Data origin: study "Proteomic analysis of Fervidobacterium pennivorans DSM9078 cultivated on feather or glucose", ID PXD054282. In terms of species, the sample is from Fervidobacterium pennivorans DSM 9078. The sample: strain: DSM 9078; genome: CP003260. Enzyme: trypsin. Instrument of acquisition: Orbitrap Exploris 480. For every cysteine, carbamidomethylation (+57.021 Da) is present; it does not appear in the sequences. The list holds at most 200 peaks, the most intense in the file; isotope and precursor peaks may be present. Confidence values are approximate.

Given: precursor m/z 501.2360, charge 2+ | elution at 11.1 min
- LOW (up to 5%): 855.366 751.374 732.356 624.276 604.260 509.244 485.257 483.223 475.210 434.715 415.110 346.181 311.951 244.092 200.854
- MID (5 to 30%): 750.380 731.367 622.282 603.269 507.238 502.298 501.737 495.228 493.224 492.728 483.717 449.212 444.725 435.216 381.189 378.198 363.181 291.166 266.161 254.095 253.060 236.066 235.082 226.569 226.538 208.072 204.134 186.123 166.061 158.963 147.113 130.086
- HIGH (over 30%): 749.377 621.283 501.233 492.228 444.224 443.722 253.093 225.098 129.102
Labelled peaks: y1-H2O = 129.102 | y1-NH3 = 130.086 | y1 = 147.113 | y2-H2O = 186.123 | y2 = 204.134 | a2 = 225.098 | b2-H2O = 235.082 | int NE = 244.092 | b2 = 253.093 | b2 M+1 = 254.095 | int HK = 266.161 | y3 = 291.166 | b3-H2O = 363.181 | y4 = 378.198 | b3 = 381.189 | y8-H2O++ = 434.715 | y8++ = 443.722 | y8++ M+1 = 444.224 | y8++ M+2 = 444.725 | precursor-H2O++ = 492.228 | precursor-H2O++ M+1 = 492.728 | b4 = 495.228 | precursor++ = 501.233 | precursor++ M+1 = 501.737 | y5 = 507.238 | int HKNE = 509.244 | y6-H2O = 603.269 | y6-NH3 = 604.260 | y6 = 621.283 | y6 M+1 = 622.282 | b5 = 624.276 | y7-H2O = 731.367 | y7-NH3 = 732.356 | y7 = 749.377 | y7 M+1 = 750.380 | b8 = 855.366
Interpretation: DHKNESSGK (confident)
PTMs: none
Chemical formula: C39H64N14O17
Bond coverage: 8 of 8
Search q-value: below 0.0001
Protein: Large ribosomal subunit protein uL2 (rplB, H9UD94)
Taxon: Fervidobacterium pennivorans
Termini: one end was not made by the enzyme
Residues whose order the peaks leave open: none